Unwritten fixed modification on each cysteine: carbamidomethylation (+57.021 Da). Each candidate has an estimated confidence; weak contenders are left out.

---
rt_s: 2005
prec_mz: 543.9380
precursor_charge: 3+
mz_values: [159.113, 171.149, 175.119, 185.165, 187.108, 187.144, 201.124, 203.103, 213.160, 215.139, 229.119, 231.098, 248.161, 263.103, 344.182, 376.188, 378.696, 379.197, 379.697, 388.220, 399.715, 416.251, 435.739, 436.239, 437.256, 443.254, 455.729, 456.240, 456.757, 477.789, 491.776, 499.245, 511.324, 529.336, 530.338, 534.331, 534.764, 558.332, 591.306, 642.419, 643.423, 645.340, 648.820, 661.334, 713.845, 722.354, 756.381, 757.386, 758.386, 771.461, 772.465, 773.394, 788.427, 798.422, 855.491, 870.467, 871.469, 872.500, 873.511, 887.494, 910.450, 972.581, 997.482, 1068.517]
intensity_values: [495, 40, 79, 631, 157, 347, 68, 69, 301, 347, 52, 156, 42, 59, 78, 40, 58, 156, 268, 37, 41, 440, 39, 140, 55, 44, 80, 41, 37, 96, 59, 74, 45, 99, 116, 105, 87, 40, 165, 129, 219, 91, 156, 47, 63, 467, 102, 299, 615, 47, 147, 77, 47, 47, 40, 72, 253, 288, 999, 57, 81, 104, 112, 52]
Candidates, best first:
* SVFDLASHQNQLDR (very high, 99%)
PTMs: none | Elemental formula: C69H108N22O24 | Error: +0.9 ppm | Bonds covered: 8 of 13 | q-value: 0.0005 | Measured neutral mass: 1628.792 Da
Peak labels: 159.11 [a2], 722.35 [y12 2+], 591.31 [y10 2+], 187.11 [b2], 648.82 [y11 2+], 997.48 [y8], 534.76 [y9 2+], 910.45 [y7], 455.73 [y7 2+], 175.12 [y1], 773.39 [y6], 499.25 [y8 2+], 713.85 [y12-NH3 2+], 1068.52 [y9], 376.19 [int FDL]

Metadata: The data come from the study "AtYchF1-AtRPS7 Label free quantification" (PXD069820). Species sampled: Arabidopsis thaliana. Sample details: material: whole seedlings; time: 11 days old. Digestion enzyme: trypsin. Run on Orbitrap Fusion Lumos, fragmented with HCD.